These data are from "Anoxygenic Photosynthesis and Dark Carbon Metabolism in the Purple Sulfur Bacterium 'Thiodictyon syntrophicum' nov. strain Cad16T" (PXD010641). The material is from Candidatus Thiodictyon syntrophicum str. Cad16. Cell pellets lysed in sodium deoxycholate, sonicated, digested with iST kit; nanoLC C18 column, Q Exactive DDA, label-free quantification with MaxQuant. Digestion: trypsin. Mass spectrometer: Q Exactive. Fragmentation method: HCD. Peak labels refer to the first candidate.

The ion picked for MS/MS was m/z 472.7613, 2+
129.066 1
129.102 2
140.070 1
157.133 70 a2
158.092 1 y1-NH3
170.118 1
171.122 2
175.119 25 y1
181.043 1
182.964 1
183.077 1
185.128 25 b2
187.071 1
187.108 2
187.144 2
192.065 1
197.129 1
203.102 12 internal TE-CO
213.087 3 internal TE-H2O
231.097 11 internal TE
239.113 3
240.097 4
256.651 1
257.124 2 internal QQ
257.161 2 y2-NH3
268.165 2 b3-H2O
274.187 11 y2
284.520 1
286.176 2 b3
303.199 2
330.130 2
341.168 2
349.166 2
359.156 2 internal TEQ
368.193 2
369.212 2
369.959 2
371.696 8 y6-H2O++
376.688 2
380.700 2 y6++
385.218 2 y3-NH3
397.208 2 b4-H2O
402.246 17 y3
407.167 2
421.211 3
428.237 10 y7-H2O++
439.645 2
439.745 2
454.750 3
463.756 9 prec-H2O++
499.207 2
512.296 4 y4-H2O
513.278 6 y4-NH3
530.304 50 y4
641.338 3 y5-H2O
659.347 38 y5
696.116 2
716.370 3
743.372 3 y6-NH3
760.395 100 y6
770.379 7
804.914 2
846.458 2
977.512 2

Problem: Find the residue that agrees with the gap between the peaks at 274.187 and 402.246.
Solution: The gap amounts to 128.059; the matching residue is glutamine (Q) at residue mass 128.059.

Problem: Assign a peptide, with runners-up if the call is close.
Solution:
#1 ALTEQQVR: high, 99%

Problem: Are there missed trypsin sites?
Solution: Count: 0.

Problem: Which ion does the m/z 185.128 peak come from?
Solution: The peak at m/z 185.128 is the ion b2, which here means the first 2 residues (AL), charge 1+.